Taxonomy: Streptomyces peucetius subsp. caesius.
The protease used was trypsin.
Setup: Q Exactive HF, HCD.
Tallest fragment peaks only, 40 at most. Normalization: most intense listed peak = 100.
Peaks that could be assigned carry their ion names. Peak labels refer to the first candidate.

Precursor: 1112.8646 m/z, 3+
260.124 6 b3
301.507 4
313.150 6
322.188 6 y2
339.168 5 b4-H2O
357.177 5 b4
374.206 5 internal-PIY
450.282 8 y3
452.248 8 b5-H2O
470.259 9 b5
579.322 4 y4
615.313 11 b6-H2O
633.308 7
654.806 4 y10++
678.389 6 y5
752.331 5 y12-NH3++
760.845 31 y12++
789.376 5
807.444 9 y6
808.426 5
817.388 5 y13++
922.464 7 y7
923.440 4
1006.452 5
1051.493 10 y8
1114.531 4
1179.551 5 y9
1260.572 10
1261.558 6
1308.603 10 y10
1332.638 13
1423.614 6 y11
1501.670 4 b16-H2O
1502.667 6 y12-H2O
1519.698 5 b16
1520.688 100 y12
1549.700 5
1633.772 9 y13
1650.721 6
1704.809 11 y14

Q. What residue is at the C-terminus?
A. That is arginine (R).

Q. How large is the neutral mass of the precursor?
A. It comes to 3335.572 Da, via (m/z − 1.00728) × 3.

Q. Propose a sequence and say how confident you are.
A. TGTPIYGSDGVLDDAGIAIPDEQEDEVEKFR (prob. 0.99)

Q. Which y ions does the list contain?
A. y2, y3, y4, y5, y6, y7, y8, y9, y10, y11, y12, y13 and y14.

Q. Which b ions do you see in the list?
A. b3, b4, b5 and b16.